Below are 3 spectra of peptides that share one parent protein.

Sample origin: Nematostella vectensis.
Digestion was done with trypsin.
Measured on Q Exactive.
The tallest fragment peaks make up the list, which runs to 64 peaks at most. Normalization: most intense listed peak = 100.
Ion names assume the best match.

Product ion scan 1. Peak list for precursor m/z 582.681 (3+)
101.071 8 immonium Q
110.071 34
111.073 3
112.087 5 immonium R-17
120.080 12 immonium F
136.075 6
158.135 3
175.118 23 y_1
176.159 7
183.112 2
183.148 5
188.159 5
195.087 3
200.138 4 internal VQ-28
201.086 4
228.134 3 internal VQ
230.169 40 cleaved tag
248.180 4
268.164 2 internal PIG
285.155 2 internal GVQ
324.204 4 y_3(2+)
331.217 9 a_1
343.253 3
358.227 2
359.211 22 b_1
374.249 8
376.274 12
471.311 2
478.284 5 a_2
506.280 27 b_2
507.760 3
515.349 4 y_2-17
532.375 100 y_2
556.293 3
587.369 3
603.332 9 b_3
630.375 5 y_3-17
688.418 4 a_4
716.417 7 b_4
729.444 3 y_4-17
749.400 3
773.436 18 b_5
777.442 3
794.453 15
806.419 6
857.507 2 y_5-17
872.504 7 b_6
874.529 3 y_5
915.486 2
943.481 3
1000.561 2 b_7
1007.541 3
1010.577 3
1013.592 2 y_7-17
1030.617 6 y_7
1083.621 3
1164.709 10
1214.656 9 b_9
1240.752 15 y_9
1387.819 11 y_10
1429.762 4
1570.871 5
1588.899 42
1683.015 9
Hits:
1. (tmt)-EFPIGVQVN(deam)K(tmt)R, very strong, 99%

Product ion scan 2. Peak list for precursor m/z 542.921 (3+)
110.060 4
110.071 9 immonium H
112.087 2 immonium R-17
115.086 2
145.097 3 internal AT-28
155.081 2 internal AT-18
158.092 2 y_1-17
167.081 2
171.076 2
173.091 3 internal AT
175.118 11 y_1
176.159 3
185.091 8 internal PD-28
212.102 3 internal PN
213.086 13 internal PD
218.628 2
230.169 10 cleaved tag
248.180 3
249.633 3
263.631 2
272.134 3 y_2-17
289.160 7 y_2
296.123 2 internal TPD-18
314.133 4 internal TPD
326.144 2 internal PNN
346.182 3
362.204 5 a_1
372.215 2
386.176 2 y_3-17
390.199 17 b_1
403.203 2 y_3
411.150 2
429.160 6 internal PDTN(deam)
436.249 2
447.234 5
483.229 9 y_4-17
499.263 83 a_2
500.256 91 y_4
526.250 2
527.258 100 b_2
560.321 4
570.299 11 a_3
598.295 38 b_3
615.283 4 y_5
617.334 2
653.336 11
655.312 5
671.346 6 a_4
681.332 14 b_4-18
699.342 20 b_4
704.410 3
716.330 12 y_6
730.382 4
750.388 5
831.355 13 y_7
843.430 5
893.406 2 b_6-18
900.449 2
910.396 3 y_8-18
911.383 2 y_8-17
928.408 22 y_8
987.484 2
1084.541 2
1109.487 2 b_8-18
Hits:
1. (tmt)-C(cam)HATPDTN(deam)PNNR, very strong, 99%

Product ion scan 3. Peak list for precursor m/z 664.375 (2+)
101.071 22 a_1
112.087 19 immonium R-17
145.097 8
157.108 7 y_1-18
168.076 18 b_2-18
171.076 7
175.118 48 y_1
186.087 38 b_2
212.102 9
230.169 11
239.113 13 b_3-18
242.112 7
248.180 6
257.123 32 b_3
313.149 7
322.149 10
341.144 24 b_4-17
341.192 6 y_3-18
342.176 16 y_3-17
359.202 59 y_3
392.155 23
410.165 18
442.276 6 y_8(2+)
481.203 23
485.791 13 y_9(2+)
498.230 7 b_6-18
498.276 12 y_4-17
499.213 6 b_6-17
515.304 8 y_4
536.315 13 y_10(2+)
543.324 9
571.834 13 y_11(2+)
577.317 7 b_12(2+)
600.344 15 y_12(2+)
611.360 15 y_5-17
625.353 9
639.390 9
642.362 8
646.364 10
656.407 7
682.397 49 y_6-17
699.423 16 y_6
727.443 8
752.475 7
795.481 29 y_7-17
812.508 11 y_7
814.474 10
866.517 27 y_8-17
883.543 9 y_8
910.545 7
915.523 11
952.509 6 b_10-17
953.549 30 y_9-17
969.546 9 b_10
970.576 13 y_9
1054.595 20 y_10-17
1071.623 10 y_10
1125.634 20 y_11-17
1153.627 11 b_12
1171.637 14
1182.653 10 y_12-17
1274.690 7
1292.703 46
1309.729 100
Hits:
1. QGATSAIALRPSR, very strong, 99%

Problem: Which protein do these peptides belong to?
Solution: Uncharacterized protein (NEMVEDRAFT_v1g238064, A7RGF1).

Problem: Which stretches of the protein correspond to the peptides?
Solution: QGATSAIALRPSR (280-292), EFPIGVQVNKR (325-335), CHATPDTNPNNR (356-367).

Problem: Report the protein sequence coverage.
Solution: 36 of 529 residues (7%).